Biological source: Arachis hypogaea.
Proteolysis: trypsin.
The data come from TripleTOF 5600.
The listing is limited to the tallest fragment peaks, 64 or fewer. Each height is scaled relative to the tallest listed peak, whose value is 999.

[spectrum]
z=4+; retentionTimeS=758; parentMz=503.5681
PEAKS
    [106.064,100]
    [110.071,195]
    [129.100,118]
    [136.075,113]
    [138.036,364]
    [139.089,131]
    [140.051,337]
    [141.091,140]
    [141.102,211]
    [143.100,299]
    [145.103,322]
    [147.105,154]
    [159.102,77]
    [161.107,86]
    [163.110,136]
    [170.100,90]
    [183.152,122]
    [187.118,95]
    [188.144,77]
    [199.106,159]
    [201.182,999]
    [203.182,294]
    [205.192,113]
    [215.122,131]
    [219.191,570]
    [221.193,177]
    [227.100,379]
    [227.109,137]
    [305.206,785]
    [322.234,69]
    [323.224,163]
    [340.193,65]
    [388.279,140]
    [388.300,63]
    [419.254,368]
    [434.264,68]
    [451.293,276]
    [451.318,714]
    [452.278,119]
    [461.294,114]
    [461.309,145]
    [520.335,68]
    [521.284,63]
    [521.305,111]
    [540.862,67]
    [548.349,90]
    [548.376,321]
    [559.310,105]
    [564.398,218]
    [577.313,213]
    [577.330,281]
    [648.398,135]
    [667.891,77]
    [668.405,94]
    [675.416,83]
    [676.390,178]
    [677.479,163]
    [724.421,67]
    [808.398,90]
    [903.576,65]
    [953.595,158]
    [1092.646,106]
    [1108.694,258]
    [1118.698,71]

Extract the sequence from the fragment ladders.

Neutral precursor mass: 2010.243 Da, from m/z 503.5681 at charge 4+.

Beginning at water plus a proton (19.018), read the y ions from the C-terminus:
y1 451.318: +432.300 = K(+304.21)
y2 564.398: +113.080 = L/I
y3 677.479: +113.081 = L/I
y5 903.576: +226.097 = a gap consistent with E + P
Taking the last y ion from MH+ leaves 1107.67 = residues not identified by this step

b ladder, read from the N-terminal end, beginning with a proton (1.007):
b1 419.254: +418.247 = N with the terminal +304.21
b3 577.330: +158.076 = a gap consistent with A + S, or G + T
b4 676.390: +99.060 = V
b5 1108.694: +432.304 = K(+304.21)

Together the steps give (+304.21)-N<158.076>VK(+304.21)<226.097>LLK(+304.21), with each open stretch written as its mass. Read L as L or I.

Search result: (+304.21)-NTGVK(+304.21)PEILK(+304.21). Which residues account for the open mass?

158.076 = TG (calculated 158.069)
226.097 = PE (calculated 226.095)
Total: 2010.261 Da calculated, 2010.243 Da from the precursor.

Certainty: confident
Fragment assignments: b1 419.25; y1 451.32; b3-H2O 559.31; y2 564.40; b3 577.33; a4 648.40; b7 2+ 667.89; b4 676.39; y3 677.48; y5 903.58; b5 1108.69